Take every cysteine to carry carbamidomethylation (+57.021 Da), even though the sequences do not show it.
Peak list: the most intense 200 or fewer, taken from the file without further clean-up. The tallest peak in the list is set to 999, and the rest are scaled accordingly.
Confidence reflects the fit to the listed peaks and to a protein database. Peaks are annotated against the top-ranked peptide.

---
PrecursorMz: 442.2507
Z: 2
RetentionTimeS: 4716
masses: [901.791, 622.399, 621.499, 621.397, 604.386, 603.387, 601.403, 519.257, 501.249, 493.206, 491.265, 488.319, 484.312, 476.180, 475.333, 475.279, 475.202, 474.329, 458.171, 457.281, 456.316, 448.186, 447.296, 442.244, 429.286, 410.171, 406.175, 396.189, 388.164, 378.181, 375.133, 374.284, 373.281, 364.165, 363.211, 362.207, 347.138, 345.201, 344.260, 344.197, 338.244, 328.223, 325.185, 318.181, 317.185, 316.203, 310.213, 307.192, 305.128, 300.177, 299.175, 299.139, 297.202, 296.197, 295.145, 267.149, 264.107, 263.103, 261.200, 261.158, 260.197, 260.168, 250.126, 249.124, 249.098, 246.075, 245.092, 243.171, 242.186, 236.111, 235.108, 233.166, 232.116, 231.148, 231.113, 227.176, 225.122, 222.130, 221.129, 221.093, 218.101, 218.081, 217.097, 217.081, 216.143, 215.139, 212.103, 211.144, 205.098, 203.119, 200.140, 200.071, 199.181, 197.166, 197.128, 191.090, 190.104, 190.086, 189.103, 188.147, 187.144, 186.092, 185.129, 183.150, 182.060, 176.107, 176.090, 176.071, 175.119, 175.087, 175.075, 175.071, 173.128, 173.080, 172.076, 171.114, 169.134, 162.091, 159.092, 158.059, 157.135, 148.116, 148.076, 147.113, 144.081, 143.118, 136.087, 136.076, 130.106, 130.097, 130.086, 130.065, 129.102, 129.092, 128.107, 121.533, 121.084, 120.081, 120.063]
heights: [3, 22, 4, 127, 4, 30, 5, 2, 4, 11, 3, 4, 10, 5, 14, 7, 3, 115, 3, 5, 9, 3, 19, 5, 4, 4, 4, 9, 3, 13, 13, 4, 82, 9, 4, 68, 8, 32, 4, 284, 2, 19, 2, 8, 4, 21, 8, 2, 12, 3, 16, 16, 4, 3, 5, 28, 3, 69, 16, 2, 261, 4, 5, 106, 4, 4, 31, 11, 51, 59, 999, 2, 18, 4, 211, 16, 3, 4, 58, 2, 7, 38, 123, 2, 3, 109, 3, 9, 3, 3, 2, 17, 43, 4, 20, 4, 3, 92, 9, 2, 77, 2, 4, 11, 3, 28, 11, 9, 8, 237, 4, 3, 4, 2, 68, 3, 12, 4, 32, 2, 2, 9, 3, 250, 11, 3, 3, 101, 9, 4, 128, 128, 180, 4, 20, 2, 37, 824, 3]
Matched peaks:
| m/z | ion |
|---|---|
| 147.113 | y1 +K |
| 260.197 | y2 +L |
| 373.281 | y3 +L |
| 474.329 | y4 +T |
| 621.397 | y5 +F |
| 263.103 | b2 +DF |
| 410.171 | b3 +F |
| 129.102 | y1-H2O |
| 130.086 | y1-NH3 |
| 242.186 | y2-H2O |
| 243.171 | y2-NH3 |
| 456.316 | y4-H2O |
| 603.387 | y5-H2O |
| 245.092 | b2-H2O |
| 493.206 | b4-H2O |
| 235.108 | a2 |
| 187.144 | int. TL-CO |
| 197.128 | int. TL-H2O |
| 199.181 | int. LL-CO |
| 215.139 | int. TL |
| 221.129 | int. FT-CO |
| 227.176 | int. LL |
| 231.113 | int. FT-H2O |
| 249.124 | int. FT |
| 267.149 | int. FF-CO |
| 295.145 | int. FF |
| 310.213 | int. TLL-H2O |
| 328.223 | int. TLL |
| 344.197 | int. FTL-H2O |
| 362.207 | int. FTL |
| 378.181 | int. FFT-H2O |
| 396.189 | int. FFT |
| 120.081 | F immonium |
| 121.084 | F immonium 13C |
| 148.116 | y1 13C |
| 188.147 | int. TL-CO 13C |
| 216.143 | int. TL 13C |
| 222.130 | int. FT-CO 13C |
| 232.116 | int. FT-H2O 13C |
| 236.111 | a2 13C |
| 250.126 | int. FT 13C |
| 261.200 | y2 13C |
| 264.107 | b2 13C |
| 345.201 | int. FTL-H2O 13C |
| 363.211 | int. FTL 13C |
| 374.284 | y3 13C |
| 475.333 | y4 13C |
| 604.386 | y5-H2O 13C |
| 622.399 | y5 13C |
Proposed sequence: DFFTLLK, 0.99
Precursor error: +2.0 ppm
Explained intensity: 77%
Bond coverage: 5 of 6
Source protein: EF-hand domain-containing protein (TDE_2178, Q73KN9)
Precursor neutral mass: 882.487 Da

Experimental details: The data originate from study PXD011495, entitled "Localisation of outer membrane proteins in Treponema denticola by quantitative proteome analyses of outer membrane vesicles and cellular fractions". The specimen is from Treponema denticola ATCC 35405. Sample details: strain: ATCC 35405. The proteins were cleaved with trypsin. Acquisition details: instrument Q Exactive, fragmentation HCD.